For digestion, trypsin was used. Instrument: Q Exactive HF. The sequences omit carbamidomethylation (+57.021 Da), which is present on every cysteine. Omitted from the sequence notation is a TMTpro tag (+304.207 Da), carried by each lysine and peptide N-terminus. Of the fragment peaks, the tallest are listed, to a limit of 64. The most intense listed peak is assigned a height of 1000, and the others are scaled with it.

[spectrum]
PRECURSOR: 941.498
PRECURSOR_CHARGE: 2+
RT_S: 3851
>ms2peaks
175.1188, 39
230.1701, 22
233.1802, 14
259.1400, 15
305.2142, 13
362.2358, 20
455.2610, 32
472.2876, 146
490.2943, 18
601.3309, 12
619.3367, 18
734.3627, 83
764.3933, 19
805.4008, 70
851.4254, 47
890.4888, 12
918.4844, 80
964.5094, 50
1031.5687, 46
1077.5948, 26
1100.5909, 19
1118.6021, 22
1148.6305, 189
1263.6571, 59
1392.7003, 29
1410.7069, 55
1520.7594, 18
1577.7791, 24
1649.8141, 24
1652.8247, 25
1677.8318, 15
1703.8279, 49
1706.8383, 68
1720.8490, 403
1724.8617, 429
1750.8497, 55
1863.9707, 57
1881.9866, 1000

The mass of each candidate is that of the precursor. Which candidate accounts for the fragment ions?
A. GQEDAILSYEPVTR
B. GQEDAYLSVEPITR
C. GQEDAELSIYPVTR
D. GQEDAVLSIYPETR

A - GQEDAILSYEPVTR. b and y ions with a match: 20 for A, 11 for B, 13 for C and 11 for D.

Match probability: 0.99
Peak annotations: y1 at 175.1188, y2-NH3 at 259.1400, intact tag at 305.2142, b1 at 362.2358, y4-NH3 at 455.2610, y4 at 472.2876, b2 at 490.2943, y5 at 601.3309, b3 at 619.3367, b4 at 734.3627, y6 at 764.3933, b5 at 805.4008, y7 at 851.4254, a6 at 890.4888, b6 at 918.4844, y8 at 964.5094, b7 at 1031.5687, y9 at 1077.5948, b8-H2O at 1100.5909, b8 at 1118.6021, y10 at 1148.6305, y11 at 1263.6571, y12 at 1392.7003, b10 at 1410.7069, y13 at 1520.7594, precursor at 1881.9866